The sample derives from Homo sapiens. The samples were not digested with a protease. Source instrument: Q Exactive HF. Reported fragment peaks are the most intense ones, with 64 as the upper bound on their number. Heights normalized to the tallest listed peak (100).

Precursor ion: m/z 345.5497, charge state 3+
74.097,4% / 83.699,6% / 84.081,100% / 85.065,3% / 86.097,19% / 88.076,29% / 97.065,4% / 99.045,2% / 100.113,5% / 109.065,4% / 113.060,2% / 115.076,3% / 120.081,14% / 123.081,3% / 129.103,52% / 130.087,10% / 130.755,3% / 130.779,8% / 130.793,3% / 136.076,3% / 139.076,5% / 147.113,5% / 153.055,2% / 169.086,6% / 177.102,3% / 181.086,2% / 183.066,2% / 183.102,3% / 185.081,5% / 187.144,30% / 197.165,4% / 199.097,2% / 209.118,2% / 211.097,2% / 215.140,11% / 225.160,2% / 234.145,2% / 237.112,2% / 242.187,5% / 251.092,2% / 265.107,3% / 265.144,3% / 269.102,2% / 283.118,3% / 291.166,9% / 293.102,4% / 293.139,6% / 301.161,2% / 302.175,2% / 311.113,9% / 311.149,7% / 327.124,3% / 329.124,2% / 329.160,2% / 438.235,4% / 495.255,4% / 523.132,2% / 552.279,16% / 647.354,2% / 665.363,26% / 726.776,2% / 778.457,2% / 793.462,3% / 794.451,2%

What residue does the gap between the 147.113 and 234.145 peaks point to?
The distance between the peaks is 87.032, which fits the residue mass of serine (S), 87.032.

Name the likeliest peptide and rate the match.
KIKLGGFGSK (very strong, 99%)

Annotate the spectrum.
147.113 y1 | 234.145 y2 | 291.166 y3 | 438.235 y4 | 495.255 y5 | 552.279 y6 | 665.363 y7 | 793.462 y8 | 242.187 b2 | 129.103 y1-18 | 130.087 y1-17 | 647.354 y7-18 | 225.160 b2-17 | 84.081 immonium K-17 | 86.097 immonium L/I | 120.081 immonium F